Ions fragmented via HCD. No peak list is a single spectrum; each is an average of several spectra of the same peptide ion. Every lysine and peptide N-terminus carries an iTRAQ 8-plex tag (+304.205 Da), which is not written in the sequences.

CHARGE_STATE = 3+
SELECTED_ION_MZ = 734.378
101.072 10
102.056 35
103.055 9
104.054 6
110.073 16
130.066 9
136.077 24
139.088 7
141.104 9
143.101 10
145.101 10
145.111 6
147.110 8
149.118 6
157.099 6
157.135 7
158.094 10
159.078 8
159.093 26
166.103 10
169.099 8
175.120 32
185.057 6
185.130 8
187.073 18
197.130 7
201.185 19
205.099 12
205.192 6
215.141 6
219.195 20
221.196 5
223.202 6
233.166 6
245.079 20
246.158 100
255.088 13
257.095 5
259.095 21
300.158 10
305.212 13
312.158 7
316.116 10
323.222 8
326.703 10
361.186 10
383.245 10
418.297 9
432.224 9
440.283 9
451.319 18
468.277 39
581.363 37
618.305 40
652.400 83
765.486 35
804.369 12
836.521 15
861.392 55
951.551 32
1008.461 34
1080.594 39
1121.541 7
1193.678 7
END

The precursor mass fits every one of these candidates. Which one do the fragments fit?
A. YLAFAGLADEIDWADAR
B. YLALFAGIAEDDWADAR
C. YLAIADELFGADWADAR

Candidate C. Matched b and y ions stand at 8 for A, 9 for B and 17 for C.

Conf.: 99%
Marked peaks:
imm E 102.056
imm Y 136.077
internal LA-CO 157.135
y1-NH3 158.094
internal AD-CO 159.078
imm W 159.093
y1 175.120
internal LA 185.130
internal AD 187.073
internal FG 205.099
internal DE 245.079
y2 246.158
internal IAD 300.158
tag ion 305.212
internal ADE 316.116
y3 361.186
y4 432.224
a1 440.283
b1 468.277
b2 581.363
y5 618.305
b3 652.400
b4 765.486
y7 804.369
b5 836.521
y8 861.392
b6 951.551
y9 1008.461
b7 1080.594
y10 1121.541
b8 1193.678